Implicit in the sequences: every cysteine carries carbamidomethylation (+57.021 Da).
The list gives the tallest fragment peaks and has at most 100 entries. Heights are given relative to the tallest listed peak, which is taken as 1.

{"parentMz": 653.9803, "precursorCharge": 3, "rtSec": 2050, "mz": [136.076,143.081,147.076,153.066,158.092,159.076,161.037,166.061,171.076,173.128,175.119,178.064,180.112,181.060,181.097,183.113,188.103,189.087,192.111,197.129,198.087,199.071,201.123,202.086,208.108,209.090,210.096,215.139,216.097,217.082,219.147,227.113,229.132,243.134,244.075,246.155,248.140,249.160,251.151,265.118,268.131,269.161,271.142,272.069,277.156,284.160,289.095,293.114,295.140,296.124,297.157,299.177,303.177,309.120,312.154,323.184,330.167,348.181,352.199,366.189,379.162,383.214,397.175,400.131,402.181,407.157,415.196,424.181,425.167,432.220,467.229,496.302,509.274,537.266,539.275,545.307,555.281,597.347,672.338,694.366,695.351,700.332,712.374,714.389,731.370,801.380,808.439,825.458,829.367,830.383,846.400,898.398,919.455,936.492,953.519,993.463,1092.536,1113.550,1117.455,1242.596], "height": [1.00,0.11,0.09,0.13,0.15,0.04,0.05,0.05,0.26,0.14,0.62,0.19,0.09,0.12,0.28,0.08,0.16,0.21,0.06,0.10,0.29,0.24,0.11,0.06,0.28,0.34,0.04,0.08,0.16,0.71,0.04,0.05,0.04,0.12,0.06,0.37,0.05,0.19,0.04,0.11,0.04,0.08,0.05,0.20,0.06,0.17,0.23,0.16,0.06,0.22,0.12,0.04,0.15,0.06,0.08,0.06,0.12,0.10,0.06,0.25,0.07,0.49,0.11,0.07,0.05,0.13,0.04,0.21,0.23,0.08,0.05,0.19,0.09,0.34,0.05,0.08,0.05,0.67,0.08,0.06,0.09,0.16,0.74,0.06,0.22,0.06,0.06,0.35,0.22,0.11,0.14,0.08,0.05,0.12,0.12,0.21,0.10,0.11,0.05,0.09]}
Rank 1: QPSELYECQLDTIHAR
ID confidence: secure
Modifications: only the fixed ones
Molecular formula: C83H130N24O29S
Monoisotopic mass: 1958.9156 Da
Intensity explained: 66%
Backbone bonds with an ion: 11 of 15
Neutral mass: 1958.919 Da
Order not fixed by the main ion series: Q1-L5
Ion assignments: 136.076 (imm Y), 712.374 (y6), 217.082 (int SE), 597.347 (y5), 175.119 (y1), 383.214 (y3), 246.155 (y2), 825.458 (y7), 537.266 (b5-18), 209.090 (b2-17), 208.108 (b2-18), 366.189 (y3-17), 199.071 (int SE-18), 289.095 (int CQ), 425.167 (b4-17), 296.124 (b3-17), 829.367 (b7-18), 189.087 (int SE-28), 424.181 (b4-18), 496.302 (y4), 249.160 (int LY-28), 700.332 (b6-18), 293.114 (int YE), 158.092 (y1-17), 243.134 (int EL), 936.492 (y8-17), 953.519 (y8), 330.167 (int SEL), 1113.550 (y9), 265.118 (int YE-28), 197.129 (int TI-18), 348.181 (y6-17^2+), 695.351 (y6-17), 1242.596 (y10), 215.139 (int TI), 312.154 (int SEL-18), 192.111 (y3^2+), 277.156 (int LY), 694.366 (y6-18), 295.140 (b3-18), 808.439 (y7-17), 352.199 (int TIH), 1117.455 (b9-18), 402.181 (int CQL), 555.281 (b5), 251.151 (int IH), 299.177 (y5^2+), 229.132 (y2-17)

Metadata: Peptides were generated by digestion with trypsin. The spectra were recorded with HCD fragmentation.